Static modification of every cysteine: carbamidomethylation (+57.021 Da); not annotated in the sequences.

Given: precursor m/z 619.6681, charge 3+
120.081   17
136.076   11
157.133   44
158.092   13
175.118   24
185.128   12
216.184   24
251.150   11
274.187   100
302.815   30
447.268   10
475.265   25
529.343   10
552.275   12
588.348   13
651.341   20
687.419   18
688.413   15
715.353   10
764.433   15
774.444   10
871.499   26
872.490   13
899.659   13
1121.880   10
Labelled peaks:
| m/z | ion |
|---|---|
| 157.133 | a2 |
| 158.092 | y1-NH3 |
| 175.118 | y1 |
| 185.128 | b2 |
| 529.343 | y5 |
| 687.419 | y7 |
| 774.444 | y8 |
| 871.499 | y9 |
Possible peptides:
* AIMASDLGLNPSSAGAIIR, fairly high, 90%
Calculated mass: 1855.9826 Da
Backbone bonds with an ion: 6 of 18
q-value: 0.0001
Source protein: Ribosome-recycling factor (frr, B4F2D0)
Precursor neutral mass: 1855.982 Da

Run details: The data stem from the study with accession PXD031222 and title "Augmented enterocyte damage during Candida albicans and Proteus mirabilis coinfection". The study's record names Candida albicans and Proteus mirabilis HI4320. Proteolysis was carried out with trypsin. What were the spectra measured on? Q Exactive HF.